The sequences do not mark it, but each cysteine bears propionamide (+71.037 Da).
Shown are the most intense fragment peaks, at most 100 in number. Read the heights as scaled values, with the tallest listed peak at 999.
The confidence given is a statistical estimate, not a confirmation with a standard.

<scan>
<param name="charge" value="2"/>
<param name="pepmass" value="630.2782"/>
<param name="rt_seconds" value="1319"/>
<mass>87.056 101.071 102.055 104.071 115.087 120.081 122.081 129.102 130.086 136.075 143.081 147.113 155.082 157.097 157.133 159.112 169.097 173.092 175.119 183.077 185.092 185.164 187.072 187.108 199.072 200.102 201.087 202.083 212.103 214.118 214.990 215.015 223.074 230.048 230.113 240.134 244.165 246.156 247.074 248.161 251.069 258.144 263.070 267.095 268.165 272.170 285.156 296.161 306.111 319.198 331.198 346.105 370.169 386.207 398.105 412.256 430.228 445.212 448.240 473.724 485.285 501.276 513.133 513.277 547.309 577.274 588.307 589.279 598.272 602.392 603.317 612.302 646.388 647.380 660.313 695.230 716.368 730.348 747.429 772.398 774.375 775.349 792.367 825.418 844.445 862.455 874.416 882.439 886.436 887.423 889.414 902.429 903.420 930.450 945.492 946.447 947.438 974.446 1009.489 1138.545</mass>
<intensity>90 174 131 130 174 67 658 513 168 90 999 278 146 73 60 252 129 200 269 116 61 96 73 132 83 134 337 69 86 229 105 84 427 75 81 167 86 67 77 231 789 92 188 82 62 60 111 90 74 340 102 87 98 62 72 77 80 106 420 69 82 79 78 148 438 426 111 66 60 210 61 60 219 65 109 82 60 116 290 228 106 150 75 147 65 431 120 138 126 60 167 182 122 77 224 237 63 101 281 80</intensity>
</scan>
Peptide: SM(+31.99)M(+15.99)DTVVEATK
Confidence in the match: strong, 85%
Next best: -
Modifications: dioxidation on M2 and oxidation on M3
Molecular formula: C49H86N12O22S2
Calculated monoisotopic mass: 1258.5421 Da
Mass error: -0.2 ppm
From protein: Phosphoglycerate kinase (PANT1444_LOCUS7628, A0A7S0HER1)
Protein positions: 367-377
Residues the ladder does not order: S1-M2, T5-V6
What each peak is: 251.069 -> b(2); 129.102 -> y(1)-H2O; 547.309 -> y(5); 862.455 -> y(8); 223.074 -> a(2); 448.240 -> y(4); 319.198 -> y(3); 747.429 -> y(7); 1009.489 -> y(9); 147.113 -> y(1); 248.161 -> y(2); 945.492 -> y(9)-CH4SO; 130.086 -> y(1)-NH3; 102.055 -> imm. E; 695.230 -> b(6)-H2O; 430.228 -> y(4)-H2O; 513.133 -> b(4); 398.105 -> b(3); 844.445 -> y(8)-H2O

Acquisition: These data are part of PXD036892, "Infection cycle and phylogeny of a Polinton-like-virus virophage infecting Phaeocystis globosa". Recorded for this sample: method: Q Exactive HF. The protein sample was treated with trypsin for digestion. Fragment ions were generated by HCD.